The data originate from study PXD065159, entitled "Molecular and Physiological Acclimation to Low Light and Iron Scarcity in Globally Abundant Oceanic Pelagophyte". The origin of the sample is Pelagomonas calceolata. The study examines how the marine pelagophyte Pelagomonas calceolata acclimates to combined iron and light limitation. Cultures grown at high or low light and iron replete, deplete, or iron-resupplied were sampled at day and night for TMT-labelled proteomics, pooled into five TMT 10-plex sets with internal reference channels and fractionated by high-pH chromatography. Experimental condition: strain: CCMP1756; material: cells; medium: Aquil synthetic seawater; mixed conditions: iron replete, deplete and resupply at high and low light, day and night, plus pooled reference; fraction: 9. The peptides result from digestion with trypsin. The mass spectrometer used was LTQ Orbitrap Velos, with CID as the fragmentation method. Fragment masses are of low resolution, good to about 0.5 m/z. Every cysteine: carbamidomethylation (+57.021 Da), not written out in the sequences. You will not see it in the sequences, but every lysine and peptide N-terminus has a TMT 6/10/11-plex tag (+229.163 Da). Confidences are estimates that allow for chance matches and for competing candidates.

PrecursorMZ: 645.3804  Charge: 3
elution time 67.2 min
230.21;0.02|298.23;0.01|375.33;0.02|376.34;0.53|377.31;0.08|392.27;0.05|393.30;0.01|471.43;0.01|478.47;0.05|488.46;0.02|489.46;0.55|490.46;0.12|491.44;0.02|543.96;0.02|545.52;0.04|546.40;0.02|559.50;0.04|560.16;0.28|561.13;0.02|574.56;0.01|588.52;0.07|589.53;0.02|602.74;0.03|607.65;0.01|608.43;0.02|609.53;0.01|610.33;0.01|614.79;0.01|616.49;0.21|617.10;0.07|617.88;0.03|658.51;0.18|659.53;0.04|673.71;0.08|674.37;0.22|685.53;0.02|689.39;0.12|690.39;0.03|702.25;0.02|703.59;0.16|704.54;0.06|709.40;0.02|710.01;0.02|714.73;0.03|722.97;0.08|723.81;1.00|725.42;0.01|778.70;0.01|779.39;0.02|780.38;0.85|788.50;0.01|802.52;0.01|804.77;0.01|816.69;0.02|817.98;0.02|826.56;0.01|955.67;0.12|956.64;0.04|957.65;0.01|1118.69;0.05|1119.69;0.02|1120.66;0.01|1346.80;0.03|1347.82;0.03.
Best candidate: TDVLPAEYIDVLK (0.99)
Formula: C84[13C]8H150N16[15N]2O26 | Calculated mass: 1933.1178 Da | Precursor mass error: +0.8 ppm | Share of listed intensity explained: 78% | Measured neutral mass: 1933.119 Da | Order taken from the database: T1-V3, P5-A6
Assigned peaks: 723.81 -> b11++, 780.38 -> b12++, 489.46 -> y2, 376.34 -> y1, 560.16 -> b8++, 616.49 -> b9++, 658.51 -> b4, 703.59 -> y4, 955.67 -> b7, 377.31 -> y1 iso1, 588.52 -> y3, 704.54 -> y4 iso1, 478.47 -> b7++, 1118.69 -> b8, 956.64 -> b7 iso1, 659.53 -> b4 iso1, 545.52 -> b3, 1346.80 -> b10, 714.73 -> b11-H2O++, 1347.82 -> b10 iso1, 1119.69 -> b8 iso1, 816.69 -> y5, 589.53 -> y3 iso1, 546.40 -> b3 iso1, 826.56 -> b6